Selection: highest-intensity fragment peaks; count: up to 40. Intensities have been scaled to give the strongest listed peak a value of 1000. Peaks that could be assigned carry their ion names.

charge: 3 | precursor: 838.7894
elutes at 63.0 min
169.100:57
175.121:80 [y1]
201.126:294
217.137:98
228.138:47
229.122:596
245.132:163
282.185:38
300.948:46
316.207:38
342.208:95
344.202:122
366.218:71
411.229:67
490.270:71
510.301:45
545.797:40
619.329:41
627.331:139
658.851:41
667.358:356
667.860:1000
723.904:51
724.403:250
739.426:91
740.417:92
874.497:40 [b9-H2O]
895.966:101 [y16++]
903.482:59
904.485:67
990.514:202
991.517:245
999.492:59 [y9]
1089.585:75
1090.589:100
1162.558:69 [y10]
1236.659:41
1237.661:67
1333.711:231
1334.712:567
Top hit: LTPALEVPATFLVYGAAC[+57.0215]IHQSR
ID confidence: 0.60
Neutral mass: 2513.346 Da

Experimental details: The protein sample was treated with trypsin for digestion. Note that the data were acquired on Q Exactive HF-X with HCD fragmentation.